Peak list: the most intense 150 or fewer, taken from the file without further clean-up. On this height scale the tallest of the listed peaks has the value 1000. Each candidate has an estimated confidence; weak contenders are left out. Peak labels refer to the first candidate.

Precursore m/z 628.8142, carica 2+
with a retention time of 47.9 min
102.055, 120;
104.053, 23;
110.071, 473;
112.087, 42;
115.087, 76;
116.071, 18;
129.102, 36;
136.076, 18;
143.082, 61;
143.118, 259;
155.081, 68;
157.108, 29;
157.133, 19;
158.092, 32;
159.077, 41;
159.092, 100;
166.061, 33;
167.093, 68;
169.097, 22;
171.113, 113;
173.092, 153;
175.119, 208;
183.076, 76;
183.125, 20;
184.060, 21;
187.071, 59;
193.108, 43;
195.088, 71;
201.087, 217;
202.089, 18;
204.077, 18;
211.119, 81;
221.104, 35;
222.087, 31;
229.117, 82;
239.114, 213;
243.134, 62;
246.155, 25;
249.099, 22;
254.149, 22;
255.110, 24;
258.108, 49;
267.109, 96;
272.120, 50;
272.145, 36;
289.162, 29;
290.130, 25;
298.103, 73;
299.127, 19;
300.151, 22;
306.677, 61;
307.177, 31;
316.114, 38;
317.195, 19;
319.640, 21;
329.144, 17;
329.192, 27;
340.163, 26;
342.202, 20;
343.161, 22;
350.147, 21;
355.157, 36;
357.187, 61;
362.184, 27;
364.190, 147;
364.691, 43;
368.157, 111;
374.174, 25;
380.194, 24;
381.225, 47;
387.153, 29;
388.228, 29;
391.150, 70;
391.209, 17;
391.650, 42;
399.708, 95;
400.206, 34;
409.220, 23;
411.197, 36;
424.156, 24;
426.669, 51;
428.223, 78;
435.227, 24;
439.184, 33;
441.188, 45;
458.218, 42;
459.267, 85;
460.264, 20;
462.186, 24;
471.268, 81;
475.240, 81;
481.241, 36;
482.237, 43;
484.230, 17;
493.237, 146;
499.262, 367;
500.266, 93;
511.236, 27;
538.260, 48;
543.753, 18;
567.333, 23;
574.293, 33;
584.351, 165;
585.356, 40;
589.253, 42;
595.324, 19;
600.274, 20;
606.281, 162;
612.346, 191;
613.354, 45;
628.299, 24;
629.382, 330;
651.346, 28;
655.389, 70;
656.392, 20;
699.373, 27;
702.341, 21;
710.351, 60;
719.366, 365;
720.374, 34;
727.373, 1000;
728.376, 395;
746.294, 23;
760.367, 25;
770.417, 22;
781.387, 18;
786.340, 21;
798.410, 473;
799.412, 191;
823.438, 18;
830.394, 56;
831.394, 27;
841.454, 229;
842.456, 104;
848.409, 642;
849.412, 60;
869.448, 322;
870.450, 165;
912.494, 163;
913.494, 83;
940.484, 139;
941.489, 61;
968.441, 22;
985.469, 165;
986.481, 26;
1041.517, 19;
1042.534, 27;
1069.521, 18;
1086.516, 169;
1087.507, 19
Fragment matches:
175.119	y1+
289.162	y2+
475.240	y3+
606.281	y4+
719.366	y5+
848.409	y6+
985.469	y7+
493.237	y7++
1086.516	y8+
171.113	b2+
409.220	b4+
538.260	b5+
651.346	b6+
157.108	y1-H2O+
158.092	y1-NH3+
458.218	y3-NH3+
589.253	y4-NH3+
702.341	y5-NH3+
830.394	y6-H2O+
968.441	y7-NH3+
484.230	y7-H2O++
254.149	b3-H2O+
391.209	b4-H2O+
143.118	a2+
381.225	a4+
350.147	internal THE-H2O
362.184	internal HEL-H2O
368.157	internal THE
374.174	internal ELM
380.194	internal HEL
481.241	internal THEL
511.236	internal HELM
102.055	imm. E
104.053	imm. M
110.071	imm. H
112.087	imm. R-NH3
159.092	imm. W
720.374	y5+ isotope
831.394	y6-H2O+ isotope
849.412	y6+ isotope
986.481	y7+ isotope
Putative peptide: AVTHELMWNR [confident]
PTMs: none
Monoisotopic mass: 1255.6132 Da
Mass error: +0.5 ppm
Share of listed intensity explained: 32%
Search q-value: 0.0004
Source protein: RNB domain-containing ribonuclease (FQA18_14845, A0A558G808)
Neutral mass: 1255.614 Da

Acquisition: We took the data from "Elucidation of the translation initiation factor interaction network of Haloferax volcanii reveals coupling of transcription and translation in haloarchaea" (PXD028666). Biological source: Haloferax volcanii. Nickel-chelating Sepharose affinity eluates dialyzed, trypsin digested, C18 desalted; nanoLC on 50 cm C18 column, Orbitrap Velos Pro, data-dependent CID or HCD MS/MS; Proteome Discoverer SEQUEST search. The sample: material: cytoplasmic extract, nickel affinity eluate; extract: His6-tag co-affinity isolation, tryptic digest. enzyme=trypsin. MS2 spectra: HCD, acquired on LTQ Orbitrap Velos.